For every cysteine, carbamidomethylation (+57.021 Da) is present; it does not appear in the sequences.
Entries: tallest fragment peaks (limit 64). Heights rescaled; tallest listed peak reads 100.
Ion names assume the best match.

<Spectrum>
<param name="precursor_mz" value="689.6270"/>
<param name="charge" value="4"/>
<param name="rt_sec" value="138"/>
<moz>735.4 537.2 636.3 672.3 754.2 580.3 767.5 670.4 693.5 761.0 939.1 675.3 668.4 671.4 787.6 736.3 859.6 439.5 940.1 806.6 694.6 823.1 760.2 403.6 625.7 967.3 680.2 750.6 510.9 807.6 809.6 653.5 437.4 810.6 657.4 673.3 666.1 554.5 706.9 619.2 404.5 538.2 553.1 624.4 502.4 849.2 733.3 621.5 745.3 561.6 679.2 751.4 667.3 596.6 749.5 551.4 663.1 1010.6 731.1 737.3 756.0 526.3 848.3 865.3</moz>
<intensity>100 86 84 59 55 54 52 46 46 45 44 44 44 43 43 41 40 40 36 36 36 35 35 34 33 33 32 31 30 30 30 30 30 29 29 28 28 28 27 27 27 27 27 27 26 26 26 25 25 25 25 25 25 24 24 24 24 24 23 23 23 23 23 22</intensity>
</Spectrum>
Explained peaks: -
Top hit: no confident match

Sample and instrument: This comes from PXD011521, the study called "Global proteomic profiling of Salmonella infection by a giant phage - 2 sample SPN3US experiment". The digesting enzyme was trypsin. Note that the instrument was LTQ Orbitrap Velos. Fragment masses are of low resolution, good to about 0.5 m/z.